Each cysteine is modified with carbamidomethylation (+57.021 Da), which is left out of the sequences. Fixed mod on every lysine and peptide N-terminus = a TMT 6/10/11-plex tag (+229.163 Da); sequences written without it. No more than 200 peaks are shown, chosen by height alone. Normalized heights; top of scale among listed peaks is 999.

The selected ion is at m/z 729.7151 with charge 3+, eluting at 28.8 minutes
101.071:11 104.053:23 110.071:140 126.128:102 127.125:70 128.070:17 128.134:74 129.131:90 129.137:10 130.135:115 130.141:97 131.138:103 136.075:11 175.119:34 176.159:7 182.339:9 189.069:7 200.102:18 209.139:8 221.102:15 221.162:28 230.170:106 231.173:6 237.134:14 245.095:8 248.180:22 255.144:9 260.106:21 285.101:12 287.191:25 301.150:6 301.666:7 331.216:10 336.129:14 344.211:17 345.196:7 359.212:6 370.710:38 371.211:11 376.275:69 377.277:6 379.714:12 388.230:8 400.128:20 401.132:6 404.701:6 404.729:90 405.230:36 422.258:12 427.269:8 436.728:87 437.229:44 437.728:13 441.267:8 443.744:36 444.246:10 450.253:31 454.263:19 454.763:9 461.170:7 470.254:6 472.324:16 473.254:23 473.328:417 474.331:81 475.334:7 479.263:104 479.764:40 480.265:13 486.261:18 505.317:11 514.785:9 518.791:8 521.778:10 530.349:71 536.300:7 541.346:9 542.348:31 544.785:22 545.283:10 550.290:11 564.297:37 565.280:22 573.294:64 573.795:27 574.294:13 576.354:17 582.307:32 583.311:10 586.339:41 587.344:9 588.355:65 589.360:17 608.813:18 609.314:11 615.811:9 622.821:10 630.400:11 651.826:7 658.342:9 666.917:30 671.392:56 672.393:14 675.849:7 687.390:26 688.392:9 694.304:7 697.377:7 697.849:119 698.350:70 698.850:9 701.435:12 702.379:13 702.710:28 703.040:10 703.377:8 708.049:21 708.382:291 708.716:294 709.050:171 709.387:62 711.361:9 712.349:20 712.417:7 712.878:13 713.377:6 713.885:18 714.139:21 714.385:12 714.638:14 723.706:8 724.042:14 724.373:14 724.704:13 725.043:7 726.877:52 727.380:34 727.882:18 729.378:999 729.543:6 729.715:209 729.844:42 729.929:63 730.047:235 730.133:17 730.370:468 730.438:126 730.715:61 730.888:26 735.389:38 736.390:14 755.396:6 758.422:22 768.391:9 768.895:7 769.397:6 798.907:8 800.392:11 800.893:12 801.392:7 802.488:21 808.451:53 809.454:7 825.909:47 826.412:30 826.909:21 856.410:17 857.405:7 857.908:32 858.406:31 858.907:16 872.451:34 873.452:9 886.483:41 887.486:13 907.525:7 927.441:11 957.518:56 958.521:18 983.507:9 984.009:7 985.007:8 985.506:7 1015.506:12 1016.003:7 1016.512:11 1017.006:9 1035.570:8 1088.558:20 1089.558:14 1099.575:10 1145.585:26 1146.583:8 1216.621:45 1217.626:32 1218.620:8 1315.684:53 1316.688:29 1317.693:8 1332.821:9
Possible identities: {"NEITAQAMGAVHM(ox)DPK": "99%"}
PTMs: oxidation on M13 | Elemental formula: C87[13C]8H157N23[15N]2O29S2 | Error: +0.2 ppm | Intensity explained: 55% | Cleavages seen: 15 of 15 | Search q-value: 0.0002 | Taxon: Oceanidesulfovibrio marinus | Residues the ladder does not order: none
Interpreted peaks: Imm-Q at 101.071, Imm-M at 104.053, Imm-H at 110.071, tag reporter at 126.128, tag reporter at 127.125, tag reporter at 128.134, tag reporter at 129.131, tag reporter at 129.137, tag reporter at 130.135, tag reporter at 130.141, tag reporter at 131.138, internal MG at 189.069, internal AQ at 200.102, internal VH-CO at 209.139, cleaved tag at 230.170, cleaved tag+i at 231.173, internal VH at 237.134, internal AMG at 260.106, internal HM(ox) at 285.101, internal TAQ at 301.150, b1 at 344.211, y1 at 376.275, y1+i at 377.277, internal HM(ox)D at 400.128, internal HM(ox)D+i at 401.132, y5-CH4SO(2+) at 404.729, y5-CH4SO(2+)+i at 405.230, y5(2+) at 436.728, y5(2+)+i at 437.229, y5(2+)+2i at 437.728, y6-CH4SO(2+) at 454.263, y6-CH4SO(2+)+i at 454.763, b2 at 473.254, y2 at 473.328, y2+i at 474.331, y2+2i at 475.334, y6(2+) at 486.261, y7(2+) at 521.778, y8(2+) at 550.290, b3 at 586.339, b3+i at 587.344, y3 at 588.355, y3+i at 589.360, y9(2+) at 615.811, y4-CH4SO at 671.392, y4-CH4SO+i at 672.393, b4 at 687.390, b4+i at 688.392, precursor-CH4SO(3+) at 708.382, precursor-CH4SO(3+)+i at 708.716, precursor-CH4SO(3+)+2i at 709.050, precursor-CH4SO(3+)+3i at 709.387, precursor-H2O(3+) at 723.706, precursor-NH3(3+) at 724.042, precursor-NH3(3+)+i at 724.373, precursor-NH3(3+)+2i at 724.704, precursor-NH3(3+)+3i at 725.043, b12(2+) at 726.877, b12(2+)+i at 727.380, b12(2+)+2i at 727.882, precursor(3+) at 729.715, precursor(3+)+i at 730.047, y4 at 735.389, y4+i at 736.390, b5 at 758.422, b13(2+) at 800.392, b13(2+)+i at 800.893, b13(2+)+2i at 801.392, y5-CH4SO at 808.451, y5-CH4SO+i at 809.454, b14(2+) at 857.908, b14(2+)+i at 858.406, b14(2+)+2i at 858.907, y5 at 872.451, y5+i at 873.452, b6 at 886.483, b6+i at 887.486, b7 at 957.518, b7+i at 958.521, y8-CH4SO at 1035.570, b8 at 1088.558, b8+i at 1089.558, y8 at 1099.575, b9 at 1145.585, b9+i at 1146.583, b10 at 1216.621, b10+i at 1217.626, b10+2i at 1218.620, b11 at 1315.684, b11+i at 1316.688, b11+2i at 1317.693

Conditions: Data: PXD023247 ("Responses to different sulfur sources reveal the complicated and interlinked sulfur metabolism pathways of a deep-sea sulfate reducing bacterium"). The sample under study is from Oceanidesulfovibrio marinus. The enzyme used for digestion was trypsin. MS/MS on Q Exactive Plus, fragmentation by HCD.